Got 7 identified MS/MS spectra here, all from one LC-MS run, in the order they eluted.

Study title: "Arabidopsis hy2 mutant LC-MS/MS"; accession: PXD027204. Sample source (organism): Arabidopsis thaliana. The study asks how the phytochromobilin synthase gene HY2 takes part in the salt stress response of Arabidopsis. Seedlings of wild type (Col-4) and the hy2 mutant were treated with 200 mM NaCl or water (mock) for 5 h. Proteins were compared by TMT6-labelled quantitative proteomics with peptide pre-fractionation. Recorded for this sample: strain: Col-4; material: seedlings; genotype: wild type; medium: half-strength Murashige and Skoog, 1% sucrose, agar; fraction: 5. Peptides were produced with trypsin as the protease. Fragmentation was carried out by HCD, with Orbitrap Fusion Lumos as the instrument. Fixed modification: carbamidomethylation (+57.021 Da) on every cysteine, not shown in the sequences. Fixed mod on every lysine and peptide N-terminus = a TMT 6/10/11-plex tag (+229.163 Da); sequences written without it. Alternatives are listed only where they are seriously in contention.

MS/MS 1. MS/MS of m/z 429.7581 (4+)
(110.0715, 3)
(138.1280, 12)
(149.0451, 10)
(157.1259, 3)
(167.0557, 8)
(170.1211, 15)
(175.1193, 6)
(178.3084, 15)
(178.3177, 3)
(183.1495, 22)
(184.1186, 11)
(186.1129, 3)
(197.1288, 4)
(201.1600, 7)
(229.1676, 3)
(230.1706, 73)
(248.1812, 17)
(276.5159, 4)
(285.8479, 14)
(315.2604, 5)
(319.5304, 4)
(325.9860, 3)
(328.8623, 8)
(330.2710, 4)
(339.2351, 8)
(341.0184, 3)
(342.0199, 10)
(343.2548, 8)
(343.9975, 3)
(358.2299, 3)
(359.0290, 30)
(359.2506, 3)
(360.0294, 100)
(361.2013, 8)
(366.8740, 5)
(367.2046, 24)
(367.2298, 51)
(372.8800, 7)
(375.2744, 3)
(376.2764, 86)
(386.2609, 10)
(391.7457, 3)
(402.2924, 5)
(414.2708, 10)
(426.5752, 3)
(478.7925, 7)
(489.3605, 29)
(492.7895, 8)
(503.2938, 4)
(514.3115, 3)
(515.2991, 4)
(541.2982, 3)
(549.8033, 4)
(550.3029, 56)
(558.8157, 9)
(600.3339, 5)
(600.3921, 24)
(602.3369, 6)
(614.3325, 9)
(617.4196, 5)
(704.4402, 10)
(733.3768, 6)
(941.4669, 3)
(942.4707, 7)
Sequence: HMKEDQLK
Certainty: confident, 99%
Calculated monoisotopic mass: 1715.0009 Da; Precursor error: +1.4 ppm; Cleavages seen: 6 of 7; Measured neutral mass: 1715.003 Da
Identified fragments: 110.0715 (imm. H); 184.1186 (b1(2+)); 230.1706 (tag ion); 285.8479 (b3(3+)); 328.8623 (b4(3+)); 339.2351 (a1); 359.2506 (y1-NH3); 367.2046 (b5(3+)); 367.2298 (b1); 376.2764 (y1); 489.3605 (y2); 492.7895 (b4(2+)); 541.2982 (b5-H2O(2+)); 550.3029 (b5(2+)); 600.3921 (y3-NH3); 602.3369 (KED internal); 614.3325 (b6(2+)); 617.4196 (y3); 733.3768 (MKED internal)

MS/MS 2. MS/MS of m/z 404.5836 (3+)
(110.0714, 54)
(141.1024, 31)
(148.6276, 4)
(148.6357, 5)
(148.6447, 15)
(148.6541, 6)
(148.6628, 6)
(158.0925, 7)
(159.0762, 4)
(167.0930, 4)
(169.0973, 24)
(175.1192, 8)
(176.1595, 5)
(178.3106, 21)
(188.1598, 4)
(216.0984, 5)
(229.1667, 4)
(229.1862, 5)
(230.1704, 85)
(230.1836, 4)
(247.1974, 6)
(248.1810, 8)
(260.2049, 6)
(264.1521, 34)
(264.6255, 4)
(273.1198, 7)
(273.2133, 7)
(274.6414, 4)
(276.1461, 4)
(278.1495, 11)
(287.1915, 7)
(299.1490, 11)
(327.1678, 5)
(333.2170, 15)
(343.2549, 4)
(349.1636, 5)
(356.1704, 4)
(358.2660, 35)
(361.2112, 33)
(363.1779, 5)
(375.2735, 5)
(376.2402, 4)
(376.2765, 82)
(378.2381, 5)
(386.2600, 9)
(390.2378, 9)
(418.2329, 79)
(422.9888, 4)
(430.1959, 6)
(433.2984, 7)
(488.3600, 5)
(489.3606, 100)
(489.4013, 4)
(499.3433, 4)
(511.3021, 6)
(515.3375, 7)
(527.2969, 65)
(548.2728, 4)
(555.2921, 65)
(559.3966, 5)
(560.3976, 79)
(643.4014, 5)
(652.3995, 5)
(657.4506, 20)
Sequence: MGHPALK
Certainty: confident, 99%
Calculated monoisotopic mass: 1210.7262 Da; Precursor error: +2.3 ppm; Cleavages seen: 6 of 6; Protein match: Putative retroelement pol polyprotein (At2g06950, Q9SLL4); Measured neutral mass: 1210.729 Da
Identified fragments: 110.0714 (imm. H); 141.1024 (PA-CO internal); 169.0973 (PA internal); 230.1704 (tag ion); 278.1495 (b3(2+)); 333.2170 (a1); 358.2660 (y1-H2O); 361.2112 (b1); 363.1779 (GHPA internal); 376.2765 (y1); 390.2378 (a2); 418.2329 (b2); 489.3606 (y2); 527.2969 (a3); 555.2921 (b3); 560.3976 (y3); 657.4506 (y4)

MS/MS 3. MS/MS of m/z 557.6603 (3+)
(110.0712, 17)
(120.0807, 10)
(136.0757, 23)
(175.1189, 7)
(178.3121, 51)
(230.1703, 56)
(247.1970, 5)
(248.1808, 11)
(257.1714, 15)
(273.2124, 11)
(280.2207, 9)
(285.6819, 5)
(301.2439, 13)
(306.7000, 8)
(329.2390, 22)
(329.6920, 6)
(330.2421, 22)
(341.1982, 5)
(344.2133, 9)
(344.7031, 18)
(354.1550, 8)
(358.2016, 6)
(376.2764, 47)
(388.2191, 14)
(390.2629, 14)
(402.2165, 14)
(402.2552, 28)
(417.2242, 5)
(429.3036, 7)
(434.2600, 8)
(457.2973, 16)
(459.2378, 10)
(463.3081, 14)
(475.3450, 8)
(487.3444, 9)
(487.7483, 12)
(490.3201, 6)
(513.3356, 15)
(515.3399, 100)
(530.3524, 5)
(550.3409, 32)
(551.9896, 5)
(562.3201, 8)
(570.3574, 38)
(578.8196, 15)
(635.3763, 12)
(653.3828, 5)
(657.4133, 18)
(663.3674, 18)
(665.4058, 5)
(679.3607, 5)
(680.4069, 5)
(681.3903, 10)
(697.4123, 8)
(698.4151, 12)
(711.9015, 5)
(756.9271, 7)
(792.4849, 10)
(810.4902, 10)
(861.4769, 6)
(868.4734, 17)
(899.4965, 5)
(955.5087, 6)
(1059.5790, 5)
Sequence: TAIPPTYQGHK
Certainty: confident, 99%
Calculated monoisotopic mass: 1669.9557 Da; Precursor error: +2.0 ppm; Cleavages seen: 8 of 10; Measured neutral mass: 1669.959 Da
Identified fragments: 110.0712 (imm. H); 136.0757 (imm. Y); 230.1703 (tag ion); 257.1714 (y2(2+)); 285.6819 (y3(2+)); 341.1982 (y4-NH3(2+)); 376.2764 (y1); 402.2552 (b2); 487.3444 (a3); 513.3356 (y2); 515.3399 (b3); 551.9896 (precursor-NH3(3+)); 570.3574 (y3); 578.8196 (y8(2+)); 680.4069 (y4-H2O); 681.3903 (y4-NH3); 698.4151 (y4); 792.4849 (b6-H2O); 810.4902 (b6); 861.4769 (y5); 1059.5790 (y7)

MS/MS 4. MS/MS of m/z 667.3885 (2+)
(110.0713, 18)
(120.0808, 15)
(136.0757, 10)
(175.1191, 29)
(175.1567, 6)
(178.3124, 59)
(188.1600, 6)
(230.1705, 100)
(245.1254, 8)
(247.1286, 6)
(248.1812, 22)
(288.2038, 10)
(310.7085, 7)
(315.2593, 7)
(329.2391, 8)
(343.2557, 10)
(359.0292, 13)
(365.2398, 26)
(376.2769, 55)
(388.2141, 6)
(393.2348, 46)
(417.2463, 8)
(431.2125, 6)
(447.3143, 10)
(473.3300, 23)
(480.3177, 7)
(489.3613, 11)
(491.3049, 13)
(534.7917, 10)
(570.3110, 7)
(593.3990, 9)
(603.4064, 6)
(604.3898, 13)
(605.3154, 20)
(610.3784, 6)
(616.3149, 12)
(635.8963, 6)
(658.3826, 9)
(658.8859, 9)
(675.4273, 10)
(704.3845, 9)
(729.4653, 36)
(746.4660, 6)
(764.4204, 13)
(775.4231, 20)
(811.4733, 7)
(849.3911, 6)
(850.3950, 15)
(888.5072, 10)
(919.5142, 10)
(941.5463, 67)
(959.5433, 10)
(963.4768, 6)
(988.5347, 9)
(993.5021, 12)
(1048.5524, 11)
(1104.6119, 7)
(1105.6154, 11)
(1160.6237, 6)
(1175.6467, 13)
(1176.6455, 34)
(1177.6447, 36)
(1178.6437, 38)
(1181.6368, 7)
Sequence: YPDVALALSR
Certainty: confident, 99%
Calculated monoisotopic mass: 1332.7604 Da; Precursor error: +1.5 ppm; Cleavages seen: 7 of 9; Measured neutral mass: 1332.762 Da
Identified fragments: 136.0757 (imm. Y); 175.1191 (y1); 230.1705 (tag ion); 245.1254 (y2-NH3); 365.2398 (y7(2+)); 393.2348 (b1); 605.3154 (b3); 658.3826 (precursor-H2O(2+)); 658.8859 (precursor-H2O(2+) M+1); 704.3845 (b4); 729.4653 (y7); 775.4231 (b5); 888.5072 (b6); 941.5463 (y9); 959.5433 (b7)

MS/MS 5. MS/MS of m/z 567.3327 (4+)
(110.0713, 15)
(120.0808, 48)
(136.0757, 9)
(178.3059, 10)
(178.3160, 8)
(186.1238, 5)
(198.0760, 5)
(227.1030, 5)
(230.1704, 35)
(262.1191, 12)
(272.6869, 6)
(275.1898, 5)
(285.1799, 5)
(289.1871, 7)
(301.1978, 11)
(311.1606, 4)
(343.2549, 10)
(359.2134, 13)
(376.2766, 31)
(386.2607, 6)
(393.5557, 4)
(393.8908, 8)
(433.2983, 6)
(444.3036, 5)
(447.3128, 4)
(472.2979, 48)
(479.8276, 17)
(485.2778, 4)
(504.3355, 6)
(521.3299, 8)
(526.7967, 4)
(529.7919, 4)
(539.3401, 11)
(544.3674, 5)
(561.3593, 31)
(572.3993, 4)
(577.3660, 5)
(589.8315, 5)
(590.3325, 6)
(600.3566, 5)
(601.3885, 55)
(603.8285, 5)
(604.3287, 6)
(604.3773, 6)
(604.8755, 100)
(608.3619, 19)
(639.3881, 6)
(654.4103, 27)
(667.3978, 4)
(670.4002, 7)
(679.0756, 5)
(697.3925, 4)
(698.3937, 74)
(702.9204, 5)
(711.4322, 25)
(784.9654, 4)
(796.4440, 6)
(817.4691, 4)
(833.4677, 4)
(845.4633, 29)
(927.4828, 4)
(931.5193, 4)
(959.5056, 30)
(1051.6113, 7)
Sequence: EIPEFNVSYKPQK
Certainty: confident, 99%
Calculated monoisotopic mass: 2265.2978 Da; Precursor error: +1.7 ppm; Cleavages seen: 11 of 12; Protein match: ABC transporter E family member 2 (ABCE2, Q8LPJ4); Measured neutral mass: 2265.302 Da
Identified fragments: 120.0808 (imm. F); 136.0757 (imm. Y); 227.1030 (PE internal); 230.1704 (tag ion); 262.1191 (FN internal); 301.1978 (y3(2+)); 359.2134 (b1); 376.2766 (y1); 444.3036 (a2); 472.2979 (b2); 479.8276 (y4(2+)); 504.3355 (y2); 521.3299 (YK internal); 561.3593 (y5(2+)); 601.3885 (y3); 604.8755 (y6(2+)); 608.3619 (SYK internal); 654.4103 (y7(2+)); 670.4002 (a4); 698.3937 (b4); 702.9204 (y8-NH3(2+)); 711.4322 (y8(2+)); 784.9654 (y9(2+)); 817.4691 (a5); 833.4677 (b10(2+)); 845.4633 (b5); 959.5056 (b6)

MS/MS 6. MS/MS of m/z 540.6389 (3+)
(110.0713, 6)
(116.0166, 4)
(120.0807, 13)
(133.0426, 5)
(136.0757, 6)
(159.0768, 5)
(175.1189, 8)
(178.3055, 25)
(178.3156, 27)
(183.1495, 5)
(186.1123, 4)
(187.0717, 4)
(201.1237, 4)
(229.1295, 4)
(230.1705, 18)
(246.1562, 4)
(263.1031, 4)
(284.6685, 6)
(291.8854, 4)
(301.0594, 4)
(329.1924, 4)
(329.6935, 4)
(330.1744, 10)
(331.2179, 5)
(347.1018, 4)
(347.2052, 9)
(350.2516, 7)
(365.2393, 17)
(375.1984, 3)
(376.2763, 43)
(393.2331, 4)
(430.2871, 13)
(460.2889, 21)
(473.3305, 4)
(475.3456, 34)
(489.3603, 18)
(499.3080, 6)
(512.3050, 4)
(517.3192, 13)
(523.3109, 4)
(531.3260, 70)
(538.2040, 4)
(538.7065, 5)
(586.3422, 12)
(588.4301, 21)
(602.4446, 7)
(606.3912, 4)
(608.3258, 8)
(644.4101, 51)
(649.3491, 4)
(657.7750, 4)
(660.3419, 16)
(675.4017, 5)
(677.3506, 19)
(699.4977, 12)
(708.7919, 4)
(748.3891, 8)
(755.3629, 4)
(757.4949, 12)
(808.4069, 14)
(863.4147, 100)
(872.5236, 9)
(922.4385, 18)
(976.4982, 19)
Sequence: TVSCADIIALTAR
Certainty: confident, 99%
Calculated monoisotopic mass: 1618.8915 Da; Precursor error: +2.1 ppm; Cleavages seen: 12 of 12; Measured neutral mass: 1618.895 Da
Identified fragments: 133.0426 (imm. C(cam)); 159.0768 (AD-CO internal); 175.1189 (y1); 187.0717 (AD internal); 229.1295 (y2-NH3); 230.1705 (tag ion); 246.1562 (y2); 329.1924 (y3-H2O); 330.1744 (y3-NH3); 331.2179 (b1); 347.1018 (CAD internal); 347.2052 (y3); 430.2871 (b2); 460.2889 (y4); 499.3080 (b3-H2O); 517.3192 (b3); 531.3260 (y5); 644.4101 (y6); 677.3506 (b4); 748.3891 (b5); 757.4949 (y7); 863.4147 (b6); 872.5236 (y8); 976.4982 (b7)

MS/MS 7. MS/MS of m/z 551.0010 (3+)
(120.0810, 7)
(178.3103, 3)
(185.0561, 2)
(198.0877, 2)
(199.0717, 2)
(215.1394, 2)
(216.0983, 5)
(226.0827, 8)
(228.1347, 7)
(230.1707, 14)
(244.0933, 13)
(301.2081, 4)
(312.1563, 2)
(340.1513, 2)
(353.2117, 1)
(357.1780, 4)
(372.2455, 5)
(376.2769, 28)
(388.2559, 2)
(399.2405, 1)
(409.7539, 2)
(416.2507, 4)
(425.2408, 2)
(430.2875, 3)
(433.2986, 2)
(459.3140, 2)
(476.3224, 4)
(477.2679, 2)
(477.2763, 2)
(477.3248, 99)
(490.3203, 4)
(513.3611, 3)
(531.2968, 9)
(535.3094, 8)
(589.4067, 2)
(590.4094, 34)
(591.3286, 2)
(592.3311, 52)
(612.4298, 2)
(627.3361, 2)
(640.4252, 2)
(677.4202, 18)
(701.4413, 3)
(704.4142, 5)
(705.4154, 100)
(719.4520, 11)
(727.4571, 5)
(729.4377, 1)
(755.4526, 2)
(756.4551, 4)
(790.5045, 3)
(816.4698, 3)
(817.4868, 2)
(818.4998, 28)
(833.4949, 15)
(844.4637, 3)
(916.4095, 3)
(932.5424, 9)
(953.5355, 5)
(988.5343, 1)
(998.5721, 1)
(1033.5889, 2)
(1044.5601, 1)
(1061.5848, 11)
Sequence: AAYGLINEITK
Certainty: confident, 99%
Calculated monoisotopic mass: 1649.9758 Da; Precursor error: +3.2 ppm; Cleavages seen: 10 of 10; Measured neutral mass: 1649.981 Da
Identified fragments: 215.1394 (IT internal); 216.0983 (NE-CO internal); 226.0827 (NE-H2O internal); 228.1347 (IN internal); 230.1707 (tag ion); 244.0933 (NE internal); 301.2081 (b1); 357.1780 (INE internal); 372.2455 (b2); 376.2769 (y1); 459.3140 (y2-H2O); 477.3248 (y2); 535.3094 (b3); 590.4094 (y3); 592.3311 (b4); 677.4202 (a5); 701.4413 (y4-H2O); 705.4154 (b5); 719.4520 (y4); 790.5045 (a6); 816.4698 (y5-NH3); 818.4998 (b6); 833.4949 (y5); 932.5424 (b7); 1033.5889 (a8); 1044.5601 (b8-NH3); 1061.5848 (b8)